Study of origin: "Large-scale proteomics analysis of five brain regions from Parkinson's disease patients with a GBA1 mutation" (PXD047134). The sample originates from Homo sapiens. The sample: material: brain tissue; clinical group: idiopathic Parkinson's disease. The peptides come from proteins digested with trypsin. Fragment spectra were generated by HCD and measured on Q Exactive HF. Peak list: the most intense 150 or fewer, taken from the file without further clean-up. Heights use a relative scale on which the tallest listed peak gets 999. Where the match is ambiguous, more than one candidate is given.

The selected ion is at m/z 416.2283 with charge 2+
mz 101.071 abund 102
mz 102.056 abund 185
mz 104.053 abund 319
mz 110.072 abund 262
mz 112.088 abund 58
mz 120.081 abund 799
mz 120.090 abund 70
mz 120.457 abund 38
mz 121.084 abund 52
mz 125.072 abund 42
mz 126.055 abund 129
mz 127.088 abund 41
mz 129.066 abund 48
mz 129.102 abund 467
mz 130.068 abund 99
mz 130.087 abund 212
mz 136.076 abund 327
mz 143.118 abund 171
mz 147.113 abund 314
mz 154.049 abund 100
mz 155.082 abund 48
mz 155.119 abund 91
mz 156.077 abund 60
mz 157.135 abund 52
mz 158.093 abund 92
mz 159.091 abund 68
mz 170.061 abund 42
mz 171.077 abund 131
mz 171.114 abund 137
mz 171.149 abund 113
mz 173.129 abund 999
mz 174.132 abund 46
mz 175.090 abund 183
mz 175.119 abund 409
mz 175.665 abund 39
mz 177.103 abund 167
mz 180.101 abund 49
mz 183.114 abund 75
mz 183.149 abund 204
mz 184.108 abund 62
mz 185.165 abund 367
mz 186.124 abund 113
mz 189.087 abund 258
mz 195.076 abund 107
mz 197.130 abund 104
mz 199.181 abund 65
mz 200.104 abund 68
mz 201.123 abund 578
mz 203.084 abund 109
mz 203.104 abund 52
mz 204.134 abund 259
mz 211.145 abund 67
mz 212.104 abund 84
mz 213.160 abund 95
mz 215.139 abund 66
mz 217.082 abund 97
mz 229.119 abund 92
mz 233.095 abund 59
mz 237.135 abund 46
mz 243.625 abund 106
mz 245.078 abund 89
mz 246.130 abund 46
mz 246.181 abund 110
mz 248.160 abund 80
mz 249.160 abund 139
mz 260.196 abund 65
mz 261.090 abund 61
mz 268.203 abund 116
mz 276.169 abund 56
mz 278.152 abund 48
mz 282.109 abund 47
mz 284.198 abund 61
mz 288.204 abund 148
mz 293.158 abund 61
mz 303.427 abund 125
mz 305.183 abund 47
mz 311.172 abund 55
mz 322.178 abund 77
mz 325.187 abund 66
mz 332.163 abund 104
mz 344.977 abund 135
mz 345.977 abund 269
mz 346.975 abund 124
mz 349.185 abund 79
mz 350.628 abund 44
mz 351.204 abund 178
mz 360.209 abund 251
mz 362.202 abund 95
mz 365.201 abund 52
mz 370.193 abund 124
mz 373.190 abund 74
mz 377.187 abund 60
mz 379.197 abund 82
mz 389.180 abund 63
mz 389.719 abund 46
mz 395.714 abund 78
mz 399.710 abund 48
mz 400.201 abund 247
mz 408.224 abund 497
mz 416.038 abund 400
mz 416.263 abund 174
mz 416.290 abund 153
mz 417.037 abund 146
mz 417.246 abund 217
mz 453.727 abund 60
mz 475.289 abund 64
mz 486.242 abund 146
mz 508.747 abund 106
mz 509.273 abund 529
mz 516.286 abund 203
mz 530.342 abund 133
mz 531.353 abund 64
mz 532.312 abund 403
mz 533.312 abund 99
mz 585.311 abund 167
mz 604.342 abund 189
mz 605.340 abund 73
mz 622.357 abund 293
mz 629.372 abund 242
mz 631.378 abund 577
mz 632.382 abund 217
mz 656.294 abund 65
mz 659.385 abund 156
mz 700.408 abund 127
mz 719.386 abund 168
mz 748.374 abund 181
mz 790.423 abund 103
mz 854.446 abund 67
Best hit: MALGNGLR
Confidence: fairly confident, 90%
Molecular formula: C34H62N12O10S
Calculated mass: 830.4433 Da
Matched intensity: 10%
Bonds covered: 6 of 7
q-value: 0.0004
Precursor neutral mass: 830.442 Da
Identified fragments: 104.053 -> imm M; 112.088 -> imm R-NH3; 158.093 -> y1-NH3; 175.090 -> a2; 175.119 -> y1; 203.084 -> b2; 288.204 -> y2; 373.190 -> b4; 516.286 -> y5; 629.372 -> y6; 700.408 -> y7
Probably co-isolated: SLVGLGGTK/2 at m/z 416.25, with 147.113 -> y1; 201.123 -> b2; 248.160 -> y2; 305.183 -> y3; 362.202 -> y4; 475.289 -> y5; 532.312 -> y6; 631.378 -> y7